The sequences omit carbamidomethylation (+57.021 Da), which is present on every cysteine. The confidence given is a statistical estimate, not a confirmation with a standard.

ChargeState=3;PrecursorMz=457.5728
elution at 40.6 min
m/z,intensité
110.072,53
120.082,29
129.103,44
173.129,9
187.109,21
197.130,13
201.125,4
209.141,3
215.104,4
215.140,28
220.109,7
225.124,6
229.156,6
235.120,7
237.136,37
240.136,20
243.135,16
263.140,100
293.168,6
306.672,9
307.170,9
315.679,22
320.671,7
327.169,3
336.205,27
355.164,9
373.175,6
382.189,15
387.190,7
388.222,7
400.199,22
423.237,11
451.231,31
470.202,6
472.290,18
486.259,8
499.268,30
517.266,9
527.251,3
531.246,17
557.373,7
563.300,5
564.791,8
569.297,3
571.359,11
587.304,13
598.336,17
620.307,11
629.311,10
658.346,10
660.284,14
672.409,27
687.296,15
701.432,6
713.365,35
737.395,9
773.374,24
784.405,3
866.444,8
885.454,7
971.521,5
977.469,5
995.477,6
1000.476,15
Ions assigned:
mz,ion
263.140,y2
400.199,y3
499.268,y4
598.336,y5
713.365,y6
784.405,y7
885.454,y8
1000.476,y9
564.791,y10^2
629.311,y11^2
243.135,b2
486.259,b4
587.304,b5
658.346,b6
773.374,b7
387.190,b7^2
971.521,b9
382.189,y3-H2O
620.307,y11-H2O^2
225.124,b2-H2O
235.120,b4-NH3^2
569.297,b5-H2O
320.671,b6-H2O^2
215.140,a2
187.109,internal-DV-CO
209.141,internal-VH-CO
215.104,internal-DV
237.136,internal-VH
336.205,internal-VVH
355.164,internal-EKD-H2O
373.175,internal-EKD
451.231,internal-DVVH
110.072,imm H
120.082,imm F
Match: LEKDTADVVHPF
Chance of being right: 99%
Mods: none
Share of listed intensity explained: 65%
Order taken from the database: P11-F12

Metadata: Taxon: Homo sapiens. Frag. method: HCD.